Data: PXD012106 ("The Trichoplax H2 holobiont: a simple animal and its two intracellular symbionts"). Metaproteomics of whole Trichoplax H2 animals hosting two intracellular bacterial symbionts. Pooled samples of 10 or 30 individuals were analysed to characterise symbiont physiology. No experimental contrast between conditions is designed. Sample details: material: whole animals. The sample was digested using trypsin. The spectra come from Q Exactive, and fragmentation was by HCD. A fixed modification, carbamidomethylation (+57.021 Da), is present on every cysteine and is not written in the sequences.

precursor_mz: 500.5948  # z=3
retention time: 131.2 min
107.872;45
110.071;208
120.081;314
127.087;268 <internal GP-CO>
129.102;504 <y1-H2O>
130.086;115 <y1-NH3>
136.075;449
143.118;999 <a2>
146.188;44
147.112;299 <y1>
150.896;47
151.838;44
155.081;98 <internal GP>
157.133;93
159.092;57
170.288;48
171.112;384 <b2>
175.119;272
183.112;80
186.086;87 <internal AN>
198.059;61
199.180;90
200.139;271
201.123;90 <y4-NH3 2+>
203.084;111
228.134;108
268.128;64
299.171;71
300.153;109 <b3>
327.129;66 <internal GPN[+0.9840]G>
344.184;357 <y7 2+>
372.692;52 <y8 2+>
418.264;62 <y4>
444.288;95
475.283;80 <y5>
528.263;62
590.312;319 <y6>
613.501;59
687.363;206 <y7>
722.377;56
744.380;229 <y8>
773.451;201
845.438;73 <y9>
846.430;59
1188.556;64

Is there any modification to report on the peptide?
Yep: deamidation on N11.

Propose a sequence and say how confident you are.
1) GLEAANVTGPN[+0.9840]GTAVK [0.98]

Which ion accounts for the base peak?
m/z 143.118 is labelled a2, which refers to the first 2 residues (GL), charge 1+, minus CO.